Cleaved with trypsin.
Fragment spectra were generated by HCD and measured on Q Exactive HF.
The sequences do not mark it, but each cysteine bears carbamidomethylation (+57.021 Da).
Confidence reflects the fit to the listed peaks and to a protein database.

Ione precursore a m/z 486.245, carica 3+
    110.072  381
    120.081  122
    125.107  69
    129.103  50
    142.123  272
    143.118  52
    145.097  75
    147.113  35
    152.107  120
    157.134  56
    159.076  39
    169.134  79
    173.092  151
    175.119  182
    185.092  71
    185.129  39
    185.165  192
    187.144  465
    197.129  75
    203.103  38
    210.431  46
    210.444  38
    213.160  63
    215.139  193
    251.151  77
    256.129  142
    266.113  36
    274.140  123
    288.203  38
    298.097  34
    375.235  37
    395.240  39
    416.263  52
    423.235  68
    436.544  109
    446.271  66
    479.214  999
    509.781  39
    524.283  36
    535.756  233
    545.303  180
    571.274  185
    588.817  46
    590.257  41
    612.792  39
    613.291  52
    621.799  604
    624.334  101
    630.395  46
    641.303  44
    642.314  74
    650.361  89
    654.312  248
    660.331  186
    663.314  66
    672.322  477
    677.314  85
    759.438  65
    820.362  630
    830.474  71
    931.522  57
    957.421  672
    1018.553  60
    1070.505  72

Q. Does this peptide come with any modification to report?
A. No modification to report.

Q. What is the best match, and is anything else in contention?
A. LTTAIHCDEQLR
ID confidence: near certain
Other candidates: none

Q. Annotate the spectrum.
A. y7²⁺ at 479.214 | y7 at 957.421 | y6 at 820.362 | y10²⁺ at 621.799 | y11²⁺ at 672.322 | a2 at 187.144 | imm. H at 110.072 | y8²⁺ at 535.756 | b2 at 215.139 | y5 at 660.331 | y9²⁺ at 571.274 | y1 at 175.119 | y4 at 545.303 | int TA at 173.092 | int TTA-H2O at 256.129 | int TTA at 274.140 | int IH at 251.151 | int TA-CO at 145.097 | b2-H2O at 197.129 | y8 at 1070.505 | int TT-H2O at 185.092 | int TAIH at 423.235 | y11-H2O²⁺ at 663.314 | int AI-CO at 157.134 | y3 at 416.263 | y10-NH3²⁺ at 613.291 | y10-H2O²⁺ at 612.792 | int AI at 185.129 | int TT at 203.103 | y2 at 288.203 | int HC at 298.097